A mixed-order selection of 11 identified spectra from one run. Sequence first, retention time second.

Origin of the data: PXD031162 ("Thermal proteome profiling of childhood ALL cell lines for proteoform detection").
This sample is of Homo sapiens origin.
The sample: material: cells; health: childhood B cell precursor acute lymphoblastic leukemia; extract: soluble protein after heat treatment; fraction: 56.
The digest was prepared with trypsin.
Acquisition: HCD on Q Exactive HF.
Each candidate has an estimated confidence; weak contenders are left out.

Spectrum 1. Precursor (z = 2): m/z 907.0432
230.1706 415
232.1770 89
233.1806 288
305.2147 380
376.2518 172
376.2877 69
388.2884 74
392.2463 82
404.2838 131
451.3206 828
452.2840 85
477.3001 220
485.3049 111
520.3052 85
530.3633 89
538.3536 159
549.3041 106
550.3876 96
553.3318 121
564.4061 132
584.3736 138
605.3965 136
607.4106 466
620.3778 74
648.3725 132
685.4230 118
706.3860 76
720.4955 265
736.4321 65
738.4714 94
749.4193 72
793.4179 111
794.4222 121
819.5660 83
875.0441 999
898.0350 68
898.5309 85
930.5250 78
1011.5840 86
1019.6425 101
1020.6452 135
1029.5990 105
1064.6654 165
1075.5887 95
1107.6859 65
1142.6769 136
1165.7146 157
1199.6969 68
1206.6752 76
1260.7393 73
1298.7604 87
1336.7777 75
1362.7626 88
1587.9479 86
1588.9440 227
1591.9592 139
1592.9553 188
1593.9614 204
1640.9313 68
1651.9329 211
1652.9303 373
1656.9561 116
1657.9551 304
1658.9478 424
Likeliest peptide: (tmtpro)-PM(ox)VTGTSVLGVK(tmtpro)
Certainty: 0.98
Lower-ranked matches: -
Fragment annotation:
m/z 305.2147: tag ion
m/z 451.3206: y1
m/z 485.3049: b2-64
m/z 549.3041: b2
m/z 550.3876: y2
m/z 584.3736: b3-64
m/z 607.4106: y3
m/z 620.3778: a3
m/z 648.3725: b3
m/z 685.4230: b4-64
m/z 720.4955: y4
m/z 749.4193: b4
m/z 819.5660: y5
m/z 875.0441: precursor-64(2+)
m/z 898.0350: precursor-18(2+)
m/z 898.5309: precursor-17(2+)
m/z 930.5250: b7-64
m/z 1029.5990: b8-64
m/z 1064.6654: y8
m/z 1075.5887: b8-18
m/z 1142.6769: b9-64
m/z 1165.7146: y9
m/z 1199.6969: b10-64
m/z 1206.6752: b9
m/z 1298.7604: b11-64
m/z 1362.7626: b11
tR = 40.6 min

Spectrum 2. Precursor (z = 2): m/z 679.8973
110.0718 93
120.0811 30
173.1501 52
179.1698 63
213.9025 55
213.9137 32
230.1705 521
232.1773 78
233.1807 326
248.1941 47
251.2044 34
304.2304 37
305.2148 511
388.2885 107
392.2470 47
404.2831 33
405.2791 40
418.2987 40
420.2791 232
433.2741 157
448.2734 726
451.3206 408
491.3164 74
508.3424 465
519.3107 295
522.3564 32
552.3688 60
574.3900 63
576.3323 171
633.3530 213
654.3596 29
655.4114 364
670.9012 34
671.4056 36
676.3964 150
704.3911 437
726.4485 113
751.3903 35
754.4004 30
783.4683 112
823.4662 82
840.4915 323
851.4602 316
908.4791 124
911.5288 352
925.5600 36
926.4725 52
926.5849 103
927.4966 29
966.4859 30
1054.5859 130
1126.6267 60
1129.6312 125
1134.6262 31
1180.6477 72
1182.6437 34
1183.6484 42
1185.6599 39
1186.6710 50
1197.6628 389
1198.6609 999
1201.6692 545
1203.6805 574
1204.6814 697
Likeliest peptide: (tmtpro)-E(me)AGGAFGK(tmtpro)
Certainty: 0.90
Lower-ranked matches: -
Fragment annotation:
m/z 120.0811: imm(F)
m/z 305.2148: tag ion
m/z 420.2791: a1
m/z 448.2734: b1
m/z 451.3206: y1
m/z 491.3164: a2
m/z 508.3424: y2
m/z 519.3107: b2
m/z 576.3323: b3
m/z 633.3530: b4
m/z 655.4114: y3
m/z 670.9012: precursor-18(2+)
m/z 671.4056: precursor-18(2+) M+1
m/z 676.3964: a5
m/z 704.3911: b5
m/z 726.4485: y4
m/z 783.4683: y5
m/z 823.4662: y6-17
m/z 840.4915: y6
m/z 851.4602: b6
m/z 908.4791: b7
m/z 911.5288: y7
tR = 32.1 min

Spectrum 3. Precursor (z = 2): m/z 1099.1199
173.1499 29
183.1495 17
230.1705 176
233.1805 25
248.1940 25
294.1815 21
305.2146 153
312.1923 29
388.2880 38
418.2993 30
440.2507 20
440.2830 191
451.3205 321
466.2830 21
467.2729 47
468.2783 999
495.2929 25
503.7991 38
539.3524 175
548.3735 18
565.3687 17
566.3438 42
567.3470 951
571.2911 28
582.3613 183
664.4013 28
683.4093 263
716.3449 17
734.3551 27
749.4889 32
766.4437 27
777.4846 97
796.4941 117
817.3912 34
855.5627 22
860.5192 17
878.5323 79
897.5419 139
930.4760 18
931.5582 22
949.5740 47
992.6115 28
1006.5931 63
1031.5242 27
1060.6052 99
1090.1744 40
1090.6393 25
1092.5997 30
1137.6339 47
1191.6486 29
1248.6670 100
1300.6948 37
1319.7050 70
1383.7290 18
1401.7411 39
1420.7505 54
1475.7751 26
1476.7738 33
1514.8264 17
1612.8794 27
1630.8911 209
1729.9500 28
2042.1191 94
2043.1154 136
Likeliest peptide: (tmtpro)-YVPLTAGMYTLTMK(tmtpro)
Certainty: 0.99
Lower-ranked matches: -
Fragment annotation:
m/z 294.1815: internal PLT-18
m/z 305.2146: tag ion
m/z 312.1923: internal PLT
m/z 440.2507: internal PLTAG
m/z 440.2830: a1
m/z 451.3205: y1
m/z 468.2783: b1
m/z 539.3524: a2
m/z 567.3470: b2
m/z 571.2911: internal PLTAGM
m/z 582.3613: y2
m/z 664.4013: b3
m/z 683.4093: y3
m/z 749.4889: a4
m/z 777.4846: b4
m/z 796.4941: y4
m/z 860.5192: b5-18
m/z 878.5323: b5
m/z 897.5419: y5
m/z 931.5582: b6-18
m/z 949.5740: b6
m/z 1006.5931: b7
m/z 1060.6052: y6
m/z 1137.6339: b8
m/z 1191.6486: y7
m/z 1248.6670: y8
m/z 1300.6948: b9
m/z 1319.7050: y9
m/z 1383.7290: b10-18
m/z 1401.7411: b10
m/z 1420.7505: y10
m/z 1514.8264: b11
m/z 1612.8794: y12-18
m/z 1630.8911: y12
m/z 1729.9500: y13
tR = 53.6 min

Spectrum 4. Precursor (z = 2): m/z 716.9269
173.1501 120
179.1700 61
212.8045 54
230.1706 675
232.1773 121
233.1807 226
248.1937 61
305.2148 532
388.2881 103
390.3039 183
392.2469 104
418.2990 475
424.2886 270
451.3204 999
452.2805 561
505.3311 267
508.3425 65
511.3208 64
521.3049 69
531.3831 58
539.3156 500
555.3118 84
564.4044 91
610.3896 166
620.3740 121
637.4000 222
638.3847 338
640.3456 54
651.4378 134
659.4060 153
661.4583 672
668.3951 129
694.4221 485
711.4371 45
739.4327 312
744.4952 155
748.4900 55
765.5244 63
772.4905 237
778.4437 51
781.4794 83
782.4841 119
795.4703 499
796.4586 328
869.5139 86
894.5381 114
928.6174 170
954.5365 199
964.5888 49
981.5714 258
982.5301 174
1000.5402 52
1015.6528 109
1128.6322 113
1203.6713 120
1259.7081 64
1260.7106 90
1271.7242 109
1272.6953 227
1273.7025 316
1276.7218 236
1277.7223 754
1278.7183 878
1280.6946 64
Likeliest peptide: (tmtpro)-FSVTGWK(tmtpro)
Certainty: 0.99
Lower-ranked matches: -
Fragment annotation:
m/z 305.2148: tag ion
m/z 424.2886: a1
m/z 451.3204: y1
m/z 452.2805: b1
m/z 511.3208: a2
m/z 521.3049: b2-18
m/z 539.3156: b2
m/z 610.3896: a3
m/z 620.3740: b3-18
m/z 637.4000: y2
m/z 638.3847: b3
m/z 694.4221: y3
m/z 711.4371: a4
m/z 739.4327: b4
m/z 778.4437: b5-18
m/z 795.4703: y4
m/z 796.4586: b5
m/z 894.5381: y5
m/z 954.5365: a6
m/z 981.5714: y6
m/z 982.5301: b6
tR = 43.9 min

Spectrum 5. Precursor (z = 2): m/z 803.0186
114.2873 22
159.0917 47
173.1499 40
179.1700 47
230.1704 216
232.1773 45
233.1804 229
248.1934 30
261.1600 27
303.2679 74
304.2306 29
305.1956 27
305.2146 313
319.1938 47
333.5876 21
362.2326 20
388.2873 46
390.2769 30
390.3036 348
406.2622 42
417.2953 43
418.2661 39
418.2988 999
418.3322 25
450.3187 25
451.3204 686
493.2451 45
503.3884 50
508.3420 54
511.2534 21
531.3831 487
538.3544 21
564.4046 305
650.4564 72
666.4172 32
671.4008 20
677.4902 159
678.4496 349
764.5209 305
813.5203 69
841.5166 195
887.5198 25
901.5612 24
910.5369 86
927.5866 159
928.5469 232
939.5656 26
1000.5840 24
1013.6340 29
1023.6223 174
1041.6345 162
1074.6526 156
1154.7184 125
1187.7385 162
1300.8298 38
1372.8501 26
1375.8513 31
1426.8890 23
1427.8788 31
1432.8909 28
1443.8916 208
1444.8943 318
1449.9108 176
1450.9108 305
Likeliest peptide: (tmtpro)-IIFYSLIK(tmtpro)
Certainty: 0.99
Lower-ranked matches: -
Fragment annotation:
m/z 261.1600: internal IF
m/z 305.2146: tag ion
m/z 390.3036: a1
m/z 418.2988: b1
m/z 451.3204: y1
m/z 503.3884: a2
m/z 511.2534: internal IFYS
m/z 531.3831: b2
m/z 564.4046: y2
m/z 650.4564: a3
m/z 677.4902: y3
m/z 678.4496: b3
m/z 764.5209: y4
m/z 813.5203: a4
m/z 841.5166: b4
m/z 910.5369: b5-18
m/z 927.5866: y5
m/z 928.5469: b5
m/z 1013.6340: a6
m/z 1023.6223: b6-18
m/z 1041.6345: b6
m/z 1074.6526: y6
m/z 1154.7184: b7
m/z 1187.7385: y7
tR = 55.5 min

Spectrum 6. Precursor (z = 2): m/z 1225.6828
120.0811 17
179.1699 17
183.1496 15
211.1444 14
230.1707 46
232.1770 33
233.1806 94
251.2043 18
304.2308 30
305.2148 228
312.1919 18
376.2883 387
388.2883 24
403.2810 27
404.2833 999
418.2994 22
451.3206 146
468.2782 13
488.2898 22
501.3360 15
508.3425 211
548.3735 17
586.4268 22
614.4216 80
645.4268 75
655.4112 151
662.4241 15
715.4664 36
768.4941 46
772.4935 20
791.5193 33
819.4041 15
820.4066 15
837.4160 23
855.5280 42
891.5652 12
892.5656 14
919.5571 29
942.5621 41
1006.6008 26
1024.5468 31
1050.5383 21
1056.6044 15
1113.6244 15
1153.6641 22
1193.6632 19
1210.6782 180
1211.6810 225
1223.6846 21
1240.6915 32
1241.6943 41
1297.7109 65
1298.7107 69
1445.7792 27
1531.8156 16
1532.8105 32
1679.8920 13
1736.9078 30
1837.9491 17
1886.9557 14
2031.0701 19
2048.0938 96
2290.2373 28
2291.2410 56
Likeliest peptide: (tmtpro)-VPLTGFSFSPGNSSLFGK(tmtpro)
Certainty: 0.99
Lower-ranked matches: -
Fragment annotation:
m/z 120.0811: imm(F)
m/z 183.1496: internal PL-28
m/z 211.1444: internal PL
m/z 305.2148: tag ion
m/z 312.1919: internal PLT
m/z 376.2883: a1
m/z 404.2833: b1
m/z 451.3206: y1
m/z 501.3360: b2
m/z 508.3425: y2
m/z 586.4268: a3
m/z 614.4216: b3
m/z 655.4112: y3
m/z 715.4664: b4
m/z 768.4941: y4
m/z 772.4935: b5
m/z 855.5280: y5
m/z 891.5652: a6
m/z 892.5656: a6 M+1
m/z 919.5571: b6
m/z 942.5621: y6
m/z 1006.6008: b7
m/z 1056.6044: y7
m/z 1113.6244: y8
m/z 1153.6641: b8
m/z 1210.6782: y9
m/z 1211.6810: y9 M+1
m/z 1240.6915: b9
m/z 1241.6943: b9 M+1
m/z 1297.7109: y10
m/z 1298.7107: y10 M+1
m/z 1531.8156: y12
tR = 55.3 min

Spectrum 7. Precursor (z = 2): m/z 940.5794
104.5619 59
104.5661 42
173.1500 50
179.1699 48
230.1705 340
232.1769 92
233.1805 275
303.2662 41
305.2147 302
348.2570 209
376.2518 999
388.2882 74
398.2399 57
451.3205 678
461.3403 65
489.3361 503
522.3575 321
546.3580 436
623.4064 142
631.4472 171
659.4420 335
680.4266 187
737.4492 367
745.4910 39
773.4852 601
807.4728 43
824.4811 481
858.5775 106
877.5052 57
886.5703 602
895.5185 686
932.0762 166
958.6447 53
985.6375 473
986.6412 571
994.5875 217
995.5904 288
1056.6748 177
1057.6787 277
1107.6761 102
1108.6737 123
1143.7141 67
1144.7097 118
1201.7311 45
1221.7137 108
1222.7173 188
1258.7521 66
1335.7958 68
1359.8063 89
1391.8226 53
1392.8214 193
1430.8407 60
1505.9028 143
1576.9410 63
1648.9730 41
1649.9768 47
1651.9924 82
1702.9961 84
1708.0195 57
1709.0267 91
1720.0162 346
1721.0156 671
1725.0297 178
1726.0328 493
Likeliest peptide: (tmtpro)-ALGLNLVASGGTAK(tmtpro)
Certainty: 0.99
Lower-ranked matches: -
Fragment annotation:
m/z 305.2147: tag ion
m/z 348.2570: a1
m/z 376.2518: b1
m/z 398.2399: internal LGLN
m/z 451.3205: y1
m/z 461.3403: a2
m/z 489.3361: b2
m/z 522.3575: y2
m/z 546.3580: b3
m/z 623.4064: y3
m/z 631.4472: a4
m/z 659.4420: b4
m/z 680.4266: y4
m/z 737.4492: y5
m/z 745.4910: a5
m/z 773.4852: b5
m/z 824.4811: y6
m/z 858.5775: a6
m/z 877.5052: y7-18
m/z 886.5703: b6
m/z 895.5185: y7
m/z 985.6375: b7
m/z 986.6412: b7 M+1
m/z 994.5875: y8
m/z 1056.6748: b8
m/z 1107.6761: y9
m/z 1108.6737: y9 M+1
m/z 1143.7141: b9
m/z 1221.7137: y10
m/z 1391.8226: y12
tR = 45.8 min

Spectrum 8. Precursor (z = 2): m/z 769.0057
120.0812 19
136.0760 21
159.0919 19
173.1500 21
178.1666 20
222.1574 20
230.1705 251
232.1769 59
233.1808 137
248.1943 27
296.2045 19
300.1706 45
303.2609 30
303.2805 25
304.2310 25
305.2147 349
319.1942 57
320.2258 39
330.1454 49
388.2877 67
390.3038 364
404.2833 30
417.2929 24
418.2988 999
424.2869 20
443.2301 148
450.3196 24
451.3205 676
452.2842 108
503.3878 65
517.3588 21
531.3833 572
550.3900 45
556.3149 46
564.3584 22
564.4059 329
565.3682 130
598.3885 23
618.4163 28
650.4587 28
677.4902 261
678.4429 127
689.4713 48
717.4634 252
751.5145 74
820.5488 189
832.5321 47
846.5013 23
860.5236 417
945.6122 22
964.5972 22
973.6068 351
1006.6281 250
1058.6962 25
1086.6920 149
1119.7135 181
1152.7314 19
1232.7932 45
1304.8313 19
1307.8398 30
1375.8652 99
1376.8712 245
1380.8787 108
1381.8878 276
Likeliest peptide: (tmtpro)-IIWE(me)LIK(tmtpro)
Certainty: 0.90
Lower-ranked matches: -
Fragment annotation:
m/z 159.0919: imm(W)
m/z 300.1706: internal IW
m/z 305.2147: tag ion
m/z 330.1454: internal WE(me)
m/z 390.3038: a1
m/z 418.2988: b1
m/z 443.2301: internal IWE(me)
m/z 451.3205: y1
m/z 503.3878: a2
m/z 531.3833: b2
m/z 556.3149: internal IWE(me)L
m/z 564.4059: y2
m/z 677.4902: y3
m/z 689.4713: a3
m/z 717.4634: b3
m/z 820.5488: y4
m/z 832.5321: a4
m/z 860.5236: b4
m/z 945.6122: a5
m/z 973.6068: b5
m/z 1006.6281: y5
m/z 1058.6962: a6
m/z 1086.6920: b6
m/z 1119.7135: y6
tR = 57.3 min

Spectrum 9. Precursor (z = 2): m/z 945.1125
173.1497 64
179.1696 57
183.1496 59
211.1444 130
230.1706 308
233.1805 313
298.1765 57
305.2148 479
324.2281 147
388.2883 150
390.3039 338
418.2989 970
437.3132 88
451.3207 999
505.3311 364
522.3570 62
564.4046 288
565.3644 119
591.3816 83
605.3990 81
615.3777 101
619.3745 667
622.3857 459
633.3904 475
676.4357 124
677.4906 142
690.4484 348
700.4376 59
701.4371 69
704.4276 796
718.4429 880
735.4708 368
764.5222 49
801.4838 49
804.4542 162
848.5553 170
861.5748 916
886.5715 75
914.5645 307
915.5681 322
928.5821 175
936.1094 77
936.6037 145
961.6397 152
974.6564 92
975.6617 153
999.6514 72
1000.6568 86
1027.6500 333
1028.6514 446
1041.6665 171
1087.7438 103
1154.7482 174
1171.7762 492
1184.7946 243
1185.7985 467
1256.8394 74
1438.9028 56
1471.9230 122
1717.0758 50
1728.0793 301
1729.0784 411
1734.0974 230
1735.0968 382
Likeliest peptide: (tmtpro)-ISNVPILILGNK(tmtpro)
Certainty: 0.99
Lower-ranked matches: -
Fragment annotation:
m/z 183.1496: internal PI-28
m/z 211.1444: internal PI
m/z 305.2148: tag ion
m/z 324.2281: internal PIL
m/z 390.3039: a1
m/z 418.2989: b1
m/z 437.3132: internal PILI
m/z 451.3207: y1
m/z 505.3311: b2
m/z 565.3644: y2
m/z 591.3816: a3
m/z 619.3745: b3
m/z 622.3857: y3
m/z 690.4484: a4
m/z 700.4376: b4-18
m/z 718.4429: b4
m/z 735.4708: y4
m/z 848.5553: y5
m/z 928.5821: b6
m/z 936.1094: precursor-18(2+)
m/z 936.6037: precursor-17(2+)
m/z 961.6397: y6
m/z 1041.6665: b7
m/z 1154.7482: b8
m/z 1171.7762: y8
m/z 1438.9028: b11
m/z 1471.9230: y11
tR = 54.1 min

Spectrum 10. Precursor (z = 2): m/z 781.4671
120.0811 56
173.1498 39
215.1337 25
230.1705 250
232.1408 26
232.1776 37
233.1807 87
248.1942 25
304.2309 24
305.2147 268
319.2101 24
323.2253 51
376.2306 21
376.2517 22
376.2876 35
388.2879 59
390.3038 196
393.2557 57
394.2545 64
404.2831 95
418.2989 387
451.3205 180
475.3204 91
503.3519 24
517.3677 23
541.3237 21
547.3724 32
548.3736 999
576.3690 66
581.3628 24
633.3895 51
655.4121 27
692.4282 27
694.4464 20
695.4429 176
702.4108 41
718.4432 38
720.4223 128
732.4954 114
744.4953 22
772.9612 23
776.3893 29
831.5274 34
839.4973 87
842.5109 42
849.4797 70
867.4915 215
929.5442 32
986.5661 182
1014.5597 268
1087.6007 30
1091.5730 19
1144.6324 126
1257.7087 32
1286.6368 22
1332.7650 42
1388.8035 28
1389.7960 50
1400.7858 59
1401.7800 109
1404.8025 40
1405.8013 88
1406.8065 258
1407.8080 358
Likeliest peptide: (tmtpro)-IGTGSFFPK(tmtpro)
Certainty: 0.99
Lower-ranked matches: -
Fragment annotation:
m/z 120.0811: imm(F)
m/z 305.2147: tag ion
m/z 390.3038: a1
m/z 418.2989: b1
m/z 451.3205: y1
m/z 475.3204: b2
m/z 548.3736: y2
m/z 576.3690: b3
m/z 633.3895: b4
m/z 692.4282: a5
m/z 695.4429: y3
m/z 702.4108: b5-18
m/z 720.4223: b5
m/z 839.4973: a6
m/z 842.5109: y4
m/z 849.4797: b6-18
m/z 867.4915: b6
m/z 929.5442: y5
m/z 986.5661: y6
m/z 1014.5597: b7
m/z 1144.6324: y8
tR = 45.3 min

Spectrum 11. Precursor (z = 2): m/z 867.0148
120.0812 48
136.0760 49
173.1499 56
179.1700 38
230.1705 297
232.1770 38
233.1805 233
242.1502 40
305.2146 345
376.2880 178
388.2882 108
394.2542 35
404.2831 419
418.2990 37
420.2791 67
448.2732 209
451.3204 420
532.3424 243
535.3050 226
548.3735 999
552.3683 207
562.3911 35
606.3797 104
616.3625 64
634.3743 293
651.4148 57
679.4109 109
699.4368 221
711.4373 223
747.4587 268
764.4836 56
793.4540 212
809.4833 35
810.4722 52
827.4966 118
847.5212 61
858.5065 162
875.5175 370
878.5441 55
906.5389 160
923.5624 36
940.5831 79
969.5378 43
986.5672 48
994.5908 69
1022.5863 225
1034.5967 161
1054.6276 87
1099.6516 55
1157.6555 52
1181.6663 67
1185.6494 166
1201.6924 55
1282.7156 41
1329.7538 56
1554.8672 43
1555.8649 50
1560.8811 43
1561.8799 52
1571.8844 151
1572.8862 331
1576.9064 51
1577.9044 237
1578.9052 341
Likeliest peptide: (tmtpro)-E(me)SVLQFYPK(tmtpro)
Certainty: 0.90
Lower-ranked matches: -
Fragment annotation:
m/z 120.0812: imm(F)
m/z 136.0760: imm(Y)
m/z 242.1502: internal LQ
m/z 305.2146: tag ion
m/z 420.2791: a1
m/z 448.2732: b1
m/z 451.3204: y1
m/z 535.3050: b2
m/z 548.3735: y2
m/z 606.3797: a3
m/z 616.3625: b3-18
m/z 634.3743: b3
m/z 711.4373: y3
m/z 747.4587: b4
m/z 847.5212: a5
m/z 858.5065: y4
m/z 875.5175: b5
m/z 969.5378: y5-17
m/z 986.5672: y5
m/z 994.5908: a6
m/z 1022.5863: b6
m/z 1099.6516: y6
m/z 1157.6555: a7
m/z 1185.6494: b7
Probable second peptide in the scan: (tmtpro)-VQFNLQFTK(tmtpro), charge 2, m/z 867.02; its peaks: b2 532.3424, y2 552.3683, b3 679.4109, y3 699.4368, b4 793.4540, y4 827.4966, b5 906.5389, y5 940.5831, b6 1034.5967, y6 1054.6276, b7 1181.6663, y7 1201.6924, b8 1282.7156, y8 1329.7538
tR = 47.5 min